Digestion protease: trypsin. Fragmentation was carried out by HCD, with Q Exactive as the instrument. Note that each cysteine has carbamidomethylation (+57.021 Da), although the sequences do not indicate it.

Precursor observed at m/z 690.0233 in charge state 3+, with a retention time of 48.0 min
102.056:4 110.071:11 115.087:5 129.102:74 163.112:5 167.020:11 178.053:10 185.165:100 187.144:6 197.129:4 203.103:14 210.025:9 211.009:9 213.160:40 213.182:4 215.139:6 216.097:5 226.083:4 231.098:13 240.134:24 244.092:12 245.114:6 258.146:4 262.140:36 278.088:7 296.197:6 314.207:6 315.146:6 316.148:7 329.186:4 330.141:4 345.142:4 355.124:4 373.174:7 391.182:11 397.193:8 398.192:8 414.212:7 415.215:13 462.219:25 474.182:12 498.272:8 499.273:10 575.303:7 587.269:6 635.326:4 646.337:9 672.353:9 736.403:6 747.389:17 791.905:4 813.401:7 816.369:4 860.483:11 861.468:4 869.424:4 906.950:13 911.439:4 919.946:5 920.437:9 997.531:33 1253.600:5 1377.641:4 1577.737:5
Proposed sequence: VLTENEIDR[Deamidated]HLTAIAEKD (good, 90%)
Modifications: citrullination on R9
Error: -0.2 ppm
Intensity explained: 60%
Bond coverage: 10 of 17
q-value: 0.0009
Precursor neutral mass: 2067.048 Da
Residues whose order the peaks leave open: V1-L2, E4-I7, D8-R9, H10-L11, K17-D18
Fragment assignments: 102.056 is immonium E, 110.071 is immonium H, 185.165 is a2, 187.144 is internal LT-CO, 197.129 is internal LT-H2O, 203.103 is internal TE-CO, 213.160 is b2, 215.139 is internal LT, 216.097 is internal EN-CO, 226.083 is internal EN-H2O, 231.098 is internal TE, 240.134 is internal EK-H2O, 244.092 is internal EN, 245.114 is y2-NH3, 258.146 is internal EK, 262.140 is y2, 296.197 is b3-H2O, 314.207 is b3, 345.142 is internal TEN, 373.174 is y3-H2O, 391.182 is y3, 462.219 is y4, 474.182 is internal TENE, 499.273 is y9++, 575.303 is y5, 635.326 is y11++, 646.337 is y6, 747.389 is y7, 869.424 is y15-NH3++, 919.946 is y16-NH3++, 997.531 is y9